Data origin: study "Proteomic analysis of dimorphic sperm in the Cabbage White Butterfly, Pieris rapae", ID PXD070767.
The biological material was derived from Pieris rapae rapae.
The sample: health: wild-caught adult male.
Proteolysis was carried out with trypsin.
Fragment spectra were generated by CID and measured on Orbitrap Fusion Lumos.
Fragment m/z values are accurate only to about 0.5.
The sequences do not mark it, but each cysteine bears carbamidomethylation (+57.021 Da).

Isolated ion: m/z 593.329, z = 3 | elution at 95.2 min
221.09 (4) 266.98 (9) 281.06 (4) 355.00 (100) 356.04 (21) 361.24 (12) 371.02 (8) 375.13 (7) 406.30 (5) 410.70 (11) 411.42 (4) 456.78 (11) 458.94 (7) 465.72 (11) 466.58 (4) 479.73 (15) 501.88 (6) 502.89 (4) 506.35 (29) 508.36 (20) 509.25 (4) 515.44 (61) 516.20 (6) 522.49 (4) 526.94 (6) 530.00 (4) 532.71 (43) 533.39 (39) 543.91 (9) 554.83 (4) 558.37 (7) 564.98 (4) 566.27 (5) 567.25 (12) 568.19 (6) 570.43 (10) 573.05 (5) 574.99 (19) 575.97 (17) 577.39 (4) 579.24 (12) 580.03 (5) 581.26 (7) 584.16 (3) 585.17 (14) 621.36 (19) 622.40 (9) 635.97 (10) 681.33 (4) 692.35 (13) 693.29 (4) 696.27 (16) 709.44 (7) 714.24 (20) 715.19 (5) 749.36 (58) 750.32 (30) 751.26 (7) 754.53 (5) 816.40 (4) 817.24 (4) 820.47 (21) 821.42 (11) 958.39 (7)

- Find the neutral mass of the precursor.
  1776.965 Da. Working: subtract the proton mass 1.00728 from the m/z, then multiply by 3.

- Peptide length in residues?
  Number of residues: 16.

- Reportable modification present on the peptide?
  Modifications to report: none.

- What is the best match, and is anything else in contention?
  EKDVIEPFAGAIFTIK - 0.99

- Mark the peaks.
  515.44 b9^2, 749.36 y7, 532.71 y10^2, 750.32 y7+i, 506.35 b9-H2O^2, 820.47 y8, 714.24 b6, 508.36 y4, 621.36 y5, 696.27 b6-H2O, 479.73 b8^2, 585.17 b5, 692.35 y6, 567.25 b5-H2O, 579.24 b11^2, 361.24 y3, 821.42 y8+i, 410.70 y8^2, 635.97 b12^2, 570.43 b11-H2O^2, 622.40 y5+i, 543.91 b10^2, 709.44 b13^2, 958.39 b8, 375.13 y7^2, 406.30 b7^2, 715.19 b6+i, 509.25 y4+i, 693.29 y6+i

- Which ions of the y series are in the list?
  y3, y4, y5, y6, y7, y8 and y10.

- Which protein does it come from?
  SMP-30/Gluconolactonase/LRE-like region domain-containing protein (PIBRA_LOCUS4645, A0A9P0X9B8, Pieris brassicae), residues 275 to 290 (not unique: other genes encoding it, 1).